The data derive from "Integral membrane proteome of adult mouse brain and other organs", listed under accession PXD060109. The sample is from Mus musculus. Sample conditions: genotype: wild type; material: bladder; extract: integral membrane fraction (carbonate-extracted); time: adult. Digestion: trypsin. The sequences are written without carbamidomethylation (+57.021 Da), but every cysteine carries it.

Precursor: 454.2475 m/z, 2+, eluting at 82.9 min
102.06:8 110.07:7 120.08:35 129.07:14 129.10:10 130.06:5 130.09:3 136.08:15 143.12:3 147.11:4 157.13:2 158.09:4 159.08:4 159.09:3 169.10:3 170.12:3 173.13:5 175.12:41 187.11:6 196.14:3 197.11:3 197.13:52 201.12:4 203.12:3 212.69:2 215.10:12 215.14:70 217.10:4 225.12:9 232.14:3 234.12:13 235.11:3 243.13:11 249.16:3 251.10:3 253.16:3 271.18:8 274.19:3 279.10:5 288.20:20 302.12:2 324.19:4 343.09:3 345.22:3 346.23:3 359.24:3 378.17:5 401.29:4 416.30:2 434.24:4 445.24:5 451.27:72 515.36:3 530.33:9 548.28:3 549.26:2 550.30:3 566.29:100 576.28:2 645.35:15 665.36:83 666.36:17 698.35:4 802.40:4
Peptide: EIVDYLR (prob. 0.99)
PTMs: none | Chemical formula: C41H66N10O13 | Precursor error: -0.7 ppm | Share of listed intensity explained: 64% | Cleavages seen: 5 of 6 | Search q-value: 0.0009 | From protein: Serine palmitoyltransferase 3 (Sptlc3, Q8BG54) | Species: Mus musculus | Observed mass: 906.480 Da
Annotated peaks: a1 102.06, immonium Y 136.08, y1-NH3 158.09, y1 175.12, int. VD-CO 187.11, int. VD 215.10, a2 215.14, b2-H2O 225.12, b2 243.13, int. DY-CO 251.10, y2-NH3 271.18, int. DY 279.10, y2 288.20, b3-H2O 324.19, int. VDY 378.17, y3-NH3 434.24, precursor-H2O 2+ 445.24, y3 451.27, y4-H2O 548.28, y4-NH3 549.26, y4 566.29, y5 665.36